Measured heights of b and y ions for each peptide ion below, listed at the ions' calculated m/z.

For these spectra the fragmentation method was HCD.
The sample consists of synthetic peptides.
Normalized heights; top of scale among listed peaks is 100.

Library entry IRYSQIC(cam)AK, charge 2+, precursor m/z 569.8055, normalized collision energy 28
mass 147.113, rel_int 70.02, ann y1+
mass 218.150, rel_int 56.01, ann y2+
mass 270.192, rel_int 10.00, ann b2+
mass 324.677, rel_int 14.00, ann b5++
mass 378.181, rel_int 68.02, ann y3+
mass 461.234, rel_int 7.00, ann b7++
mass 491.265, rel_int 12.00, ann y4+
mass 513.263, rel_int 9.00, ann y8++
mass 520.288, rel_int 7.00, ann b4+
mass 619.323, rel_int 5.00, ann y5+
mass 648.346, rel_int 62.01, ann b5+
mass 706.355, rel_int 14.00, ann y6+
mass 761.430, rel_int 100.00, ann b6+
mass 869.419, rel_int 36.01, ann y7+
mass 921.461, rel_int 75.00, ann b7+
mass 992.498, rel_int 87.01, ann b8+

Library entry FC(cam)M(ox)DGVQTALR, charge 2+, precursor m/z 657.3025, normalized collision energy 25
mass 175.119, rel_int 18.99, ann y1+
mass 288.203, rel_int 13.00, ann y2+
mass 308.106, rel_int 85.01, ann b2+
mass 359.240, rel_int 18.01, ann y3+
mass 455.142, rel_int 15.00, ann b3+
mass 460.288, rel_int 35.01, ann y4+
mass 503.753, rel_int 13.00, ann y9++
mass 570.169, rel_int 20.00, ann b4+
mass 583.768, rel_int 99.02, ann y10++
mass 588.346, rel_int 64.01, ann y5+
mass 627.190, rel_int 6.00, ann b5+
mass 687.415, rel_int 13.00, ann y6+
mass 726.259, rel_int 15.00, ann b6+
mass 744.436, rel_int 46.00, ann y7+
mass 854.317, rel_int 6.00, ann b7+
mass 859.463, rel_int 58.98, ann y8+
mass 955.365, rel_int 3.00, ann b8+
mass 1006.499, rel_int 100.00, ann y9+
mass 1026.402, rel_int 2.00, ann b9+
mass 1139.486, rel_int 3.00, ann b10+
mass 1166.529, rel_int 4.00, ann y10+

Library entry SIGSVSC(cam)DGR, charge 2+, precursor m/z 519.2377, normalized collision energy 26
mass 201.123, rel_int 22.00, ann b2+
mass 232.140, rel_int 5.00, ann y2+
mass 258.145, rel_int 5.00, ann b3+
mass 345.177, rel_int 3.00, ann b4+
mass 347.153, rel_int 3.00, ann y6++
mass 419.180, rel_int 3.00, ann y8++
mass 444.245, rel_int 1.00, ann b5+
mass 475.722, rel_int 2.00, ann y9++
mass 507.198, rel_int 5.00, ann y4+
mass 594.230, rel_int 34.01, ann y5+
mass 693.298, rel_int 14.00, ann y6+
mass 780.331, rel_int 9.00, ann y7+
mass 837.352, rel_int 100.00, ann y8+